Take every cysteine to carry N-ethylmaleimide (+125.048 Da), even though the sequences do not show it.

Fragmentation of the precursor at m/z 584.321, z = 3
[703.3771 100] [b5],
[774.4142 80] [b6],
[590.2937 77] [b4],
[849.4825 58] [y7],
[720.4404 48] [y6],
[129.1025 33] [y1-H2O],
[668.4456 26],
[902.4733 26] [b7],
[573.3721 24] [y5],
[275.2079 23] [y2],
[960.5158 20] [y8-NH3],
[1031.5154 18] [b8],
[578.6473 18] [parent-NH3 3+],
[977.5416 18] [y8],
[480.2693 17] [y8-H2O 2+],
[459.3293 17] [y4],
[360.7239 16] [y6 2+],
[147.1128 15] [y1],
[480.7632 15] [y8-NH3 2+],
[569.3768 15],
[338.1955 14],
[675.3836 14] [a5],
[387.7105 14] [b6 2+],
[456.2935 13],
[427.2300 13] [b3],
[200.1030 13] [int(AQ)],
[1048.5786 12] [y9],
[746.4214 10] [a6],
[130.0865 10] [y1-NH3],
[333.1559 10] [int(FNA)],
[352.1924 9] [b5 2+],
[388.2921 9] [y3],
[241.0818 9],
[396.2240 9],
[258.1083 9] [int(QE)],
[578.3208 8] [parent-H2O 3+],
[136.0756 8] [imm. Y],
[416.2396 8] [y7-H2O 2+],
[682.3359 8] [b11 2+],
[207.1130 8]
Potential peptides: {"[+42.0106]-LRDYLAQEFNALKK": "probable"}
Modifications: acetylation on the N-terminus
Cleavages seen: 11 of 13
Precursor neutral mass: 1749.941 Da
Order not fixed by the main ion series: L1-D3

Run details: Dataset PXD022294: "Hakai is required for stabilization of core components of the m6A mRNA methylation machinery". Derived from Drosophila melanogaster. The sample was digested using trypsin. Measured on Q Exactive Plus (HCD).